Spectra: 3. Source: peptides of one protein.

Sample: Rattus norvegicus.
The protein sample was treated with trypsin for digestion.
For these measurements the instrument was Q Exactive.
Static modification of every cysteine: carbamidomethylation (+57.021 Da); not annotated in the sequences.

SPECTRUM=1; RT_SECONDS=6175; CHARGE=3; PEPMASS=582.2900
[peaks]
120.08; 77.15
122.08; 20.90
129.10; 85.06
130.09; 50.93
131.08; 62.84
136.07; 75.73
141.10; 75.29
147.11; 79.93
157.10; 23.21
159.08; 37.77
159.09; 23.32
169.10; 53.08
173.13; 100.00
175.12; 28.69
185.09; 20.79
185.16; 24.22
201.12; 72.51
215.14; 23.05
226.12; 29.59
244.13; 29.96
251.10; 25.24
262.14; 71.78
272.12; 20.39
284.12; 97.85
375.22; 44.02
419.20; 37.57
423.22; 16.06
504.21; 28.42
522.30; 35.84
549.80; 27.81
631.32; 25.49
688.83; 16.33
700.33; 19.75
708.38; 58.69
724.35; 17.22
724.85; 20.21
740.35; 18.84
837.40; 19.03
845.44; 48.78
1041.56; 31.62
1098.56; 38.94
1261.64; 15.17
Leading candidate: ISPADYGPVHWFLDK (prob. 0.90)
Fragment assignments: 120.08 = imm(F), 129.10 = y1-H2O, 130.09 = y1-NH3, 136.07 = imm(Y), 141.10 = int PA-CO, 147.11 = y1, 157.10 = int SP-CO, 159.09 = imm(W), 169.10 = int PA, 173.13 = a2, 185.09 = int SP, 201.12 = b2, 244.13 = y2-H2O, 262.14 = y2, 284.12 = int PAD, 375.22 = y3, 423.22 = y6++, 504.21 = int PADYG, 522.30 = y4, 549.80 = y9++, 631.32 = y10++, 688.83 = y11++, 708.38 = y5, 724.35 = y12++, 724.85 = y12++ M+1, 845.44 = y6, 1041.56 = y8, 1098.56 = y9, 1261.64 = y10

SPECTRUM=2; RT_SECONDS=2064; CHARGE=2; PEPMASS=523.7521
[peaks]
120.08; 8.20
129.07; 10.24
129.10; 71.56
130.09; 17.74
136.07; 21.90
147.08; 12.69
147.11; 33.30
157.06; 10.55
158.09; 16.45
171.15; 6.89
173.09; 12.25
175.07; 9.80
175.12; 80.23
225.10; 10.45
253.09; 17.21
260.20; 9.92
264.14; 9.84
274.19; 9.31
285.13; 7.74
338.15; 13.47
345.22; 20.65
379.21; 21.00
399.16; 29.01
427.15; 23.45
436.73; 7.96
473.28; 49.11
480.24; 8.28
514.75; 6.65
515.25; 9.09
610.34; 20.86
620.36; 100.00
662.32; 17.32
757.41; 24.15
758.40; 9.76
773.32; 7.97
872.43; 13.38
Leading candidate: SSDHFQAVR (prob. 0.99)
Fragment assignments: 120.08 = imm(F), 147.08 = a2, 157.06 = b2-H2O, 158.09 = y1-NH3, 175.07 = b2, 175.12 = y1, 225.10 = int DH-CO, 253.09 = int DH, 274.19 = y2, 285.13 = int HF, 345.22 = y3, 379.21 = y6++, 399.16 = a4, 427.15 = b4, 436.73 = y7++, 473.28 = y4, 480.24 = y8++, 514.75 = precursor-H2O++, 515.25 = precursor-NH3++, 620.36 = y5, 757.41 = y6, 773.32 = b7, 872.43 = y7

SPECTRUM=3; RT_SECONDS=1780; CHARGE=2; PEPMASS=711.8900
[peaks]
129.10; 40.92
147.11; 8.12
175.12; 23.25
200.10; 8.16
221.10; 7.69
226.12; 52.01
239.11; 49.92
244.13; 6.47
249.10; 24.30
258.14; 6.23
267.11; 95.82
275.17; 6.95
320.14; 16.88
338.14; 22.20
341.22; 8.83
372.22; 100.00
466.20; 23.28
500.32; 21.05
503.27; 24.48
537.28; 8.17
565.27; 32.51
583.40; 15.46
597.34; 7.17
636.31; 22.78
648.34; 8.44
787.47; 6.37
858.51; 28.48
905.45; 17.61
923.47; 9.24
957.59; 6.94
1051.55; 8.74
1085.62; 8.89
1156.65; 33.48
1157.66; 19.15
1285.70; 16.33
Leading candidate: HEAQVATSVKPQK (prob. 0.99)
Fragment assignments: 129.10 = y1-H2O, 147.11 = y1, 200.10 = int AQ, 226.12 = int PQ, 239.11 = a2, 249.10 = b2-H2O, 258.14 = y2-NH3, 267.11 = b2, 275.17 = y2, 320.14 = b3-H2O, 338.14 = b3, 372.22 = y3, 466.20 = b4, 500.32 = y4, 537.28 = a5, 565.27 = b5, 636.31 = b6, 787.47 = y7, 858.51 = y8, 905.45 = b9-H2O, 923.47 = b9, 957.59 = y9, 1051.55 = b10, 1085.62 = y10, 1156.65 = y11, 1285.70 = y12

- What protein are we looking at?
  Obscurin, cytoskeletal calmodulin and titin-interacting RhoGEF (Obscn, A0A0G2JUP3).